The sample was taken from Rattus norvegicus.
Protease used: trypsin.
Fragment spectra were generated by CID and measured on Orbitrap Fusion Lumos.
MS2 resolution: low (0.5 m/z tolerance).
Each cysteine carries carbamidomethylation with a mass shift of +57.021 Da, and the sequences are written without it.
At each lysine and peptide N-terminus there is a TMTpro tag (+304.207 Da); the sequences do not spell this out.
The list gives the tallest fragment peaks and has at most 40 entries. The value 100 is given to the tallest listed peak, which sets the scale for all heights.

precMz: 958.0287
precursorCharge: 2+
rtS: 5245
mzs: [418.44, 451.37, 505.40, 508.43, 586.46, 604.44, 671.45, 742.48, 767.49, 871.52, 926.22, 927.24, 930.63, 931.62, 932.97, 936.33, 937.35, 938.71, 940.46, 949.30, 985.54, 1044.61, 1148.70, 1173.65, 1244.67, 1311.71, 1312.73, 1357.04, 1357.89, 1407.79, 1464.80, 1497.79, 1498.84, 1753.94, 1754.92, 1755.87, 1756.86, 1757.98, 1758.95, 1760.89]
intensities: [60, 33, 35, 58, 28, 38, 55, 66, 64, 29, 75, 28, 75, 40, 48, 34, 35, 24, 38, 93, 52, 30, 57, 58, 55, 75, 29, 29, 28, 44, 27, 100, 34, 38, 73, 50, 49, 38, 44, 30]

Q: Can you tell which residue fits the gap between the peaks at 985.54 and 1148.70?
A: With a residue mass of 163.06, tyrosine (Y) matches the gap of 163.16.

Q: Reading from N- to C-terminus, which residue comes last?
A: K = lysine.

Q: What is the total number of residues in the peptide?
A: It has 11 residues.

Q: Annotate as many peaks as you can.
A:
* 418.44 = b1
* 451.37 = y1
* 505.40 = b2
* 508.43 = y2
* 586.46 = b3-H2O
* 604.44 = b3
* 671.45 = y3
* 742.48 = y4
* 767.49 = b4
* 871.52 = y5
* 930.63 = b5
* 931.62 = b5 13C
* 949.30 = precursor-H2O++
* 985.54 = y6
* 1044.61 = b6
* 1148.70 = y7
* 1173.65 = b7
* 1244.67 = b8
* 1311.71 = y8
* 1312.73 = y8 13C
* 1407.79 = b9
* 1464.80 = b10
* 1497.79 = y10
* 1498.84 = y10 13C

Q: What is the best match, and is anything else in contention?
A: ISVYYNEAYGK
Estimated confidence: 99%
Runners-up: none

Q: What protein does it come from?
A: Tubulin beta chain (Tubb1, A6KL34), residues 47 to 57.

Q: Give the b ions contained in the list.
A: b1, b2, b3, b4, b5, b6, b7, b8, b9 and b10.

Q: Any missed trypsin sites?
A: Zero.

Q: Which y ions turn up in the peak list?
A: y1, y2, y3, y4, y5, y6, y7, y8 and y10.